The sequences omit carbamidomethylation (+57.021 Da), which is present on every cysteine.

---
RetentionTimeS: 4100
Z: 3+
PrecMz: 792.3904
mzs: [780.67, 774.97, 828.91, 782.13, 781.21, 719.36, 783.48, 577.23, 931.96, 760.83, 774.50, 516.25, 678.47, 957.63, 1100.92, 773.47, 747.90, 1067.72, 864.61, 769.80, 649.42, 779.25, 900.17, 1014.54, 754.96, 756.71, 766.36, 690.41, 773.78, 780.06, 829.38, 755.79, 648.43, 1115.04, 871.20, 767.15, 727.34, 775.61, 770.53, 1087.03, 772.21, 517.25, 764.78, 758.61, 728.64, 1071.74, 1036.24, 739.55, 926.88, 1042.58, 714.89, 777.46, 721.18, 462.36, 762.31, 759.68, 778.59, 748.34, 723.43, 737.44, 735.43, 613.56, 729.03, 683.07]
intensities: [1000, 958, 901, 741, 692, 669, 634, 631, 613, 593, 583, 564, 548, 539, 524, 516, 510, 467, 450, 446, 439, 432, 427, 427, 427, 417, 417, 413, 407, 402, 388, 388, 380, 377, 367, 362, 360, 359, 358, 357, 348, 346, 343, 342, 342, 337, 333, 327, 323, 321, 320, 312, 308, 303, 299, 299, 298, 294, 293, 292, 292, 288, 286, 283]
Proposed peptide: KISDGDLQDVLMAAQAAADSAER [strong]
Mods: none; Formula: C97H163N29O38S; Precursor error: +2.5 ppm; Cleavages seen: 5 of 22; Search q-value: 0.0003; Measured neutral mass: 2374.149 Da
Labelled peaks: b16^2 at 828.91 | y7 at 719.36 | y5 at 577.23 | b19^2 at 957.63 | y21^2 at 1067.72 | b17^2 at 864.61 | b18^2 at 900.17 | y6 at 648.43 | y4 at 462.36

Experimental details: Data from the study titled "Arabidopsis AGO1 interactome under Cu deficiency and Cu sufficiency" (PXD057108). Taxonomy: Arabidopsis thaliana. Seedlings grown 12 days on Cu-sufficient or Cu-deficient plates; TST-AGO1 complexes purified on Strep-Tactin XT; short SDS-PAGE, in-gel trypsin digestion, C18 desalting; nanoLC C18 60 min gradient, Orbitrap Fusion positive DDA Top50 with CID ion-trap MS/MS. Sample details: strain: Col-0; material: seedlings; time: 12 days growth; extract: Strep-Tactin affinity purification of TST-AGO1 complexes. The peptides result from digestion with trypsin. Run on Orbitrap Fusion, fragmented with CID. Fragments were measured at unit resolution, so match them within 0.5 m/z.